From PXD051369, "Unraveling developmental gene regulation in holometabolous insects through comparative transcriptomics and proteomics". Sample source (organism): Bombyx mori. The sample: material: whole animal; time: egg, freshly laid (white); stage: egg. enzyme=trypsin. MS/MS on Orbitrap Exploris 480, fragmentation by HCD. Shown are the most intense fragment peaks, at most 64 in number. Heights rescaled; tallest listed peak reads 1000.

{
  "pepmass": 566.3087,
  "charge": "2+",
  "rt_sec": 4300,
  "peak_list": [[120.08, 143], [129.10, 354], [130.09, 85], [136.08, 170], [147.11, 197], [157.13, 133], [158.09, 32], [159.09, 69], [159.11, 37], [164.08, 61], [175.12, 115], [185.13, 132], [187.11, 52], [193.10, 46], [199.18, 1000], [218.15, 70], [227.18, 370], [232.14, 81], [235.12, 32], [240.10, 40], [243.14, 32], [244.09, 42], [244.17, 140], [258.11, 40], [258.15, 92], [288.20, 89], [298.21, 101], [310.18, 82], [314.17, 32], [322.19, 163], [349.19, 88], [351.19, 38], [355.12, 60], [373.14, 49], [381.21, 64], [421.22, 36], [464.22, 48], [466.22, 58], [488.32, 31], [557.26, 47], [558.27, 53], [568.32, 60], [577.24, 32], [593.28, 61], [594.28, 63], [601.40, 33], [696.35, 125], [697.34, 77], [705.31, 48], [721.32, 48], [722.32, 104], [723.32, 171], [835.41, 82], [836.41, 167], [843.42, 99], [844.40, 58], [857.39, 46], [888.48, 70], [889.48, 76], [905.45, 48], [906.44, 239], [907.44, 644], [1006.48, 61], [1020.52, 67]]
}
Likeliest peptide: LIALEQDMAK
Certainty: 0.99
Other contenders: none in contention
Modifications: none | Formula: C49H86N12O16S | Monoisotopic mass: 1130.6005 Da | Neutral mass: 1130.603 Da | Order not shown by the fragments: E5-Q6
Explained peaks:
129.10,y1-H2O
130.09,y1-NH3
147.11,y1
199.18,a2
218.15,y2
227.18,b2
298.21,b3
314.17,ALE internal
349.19,y3
355.12,EQD-H2O internal
373.14,EQD internal
464.22,y4
721.32,y6
905.45,y8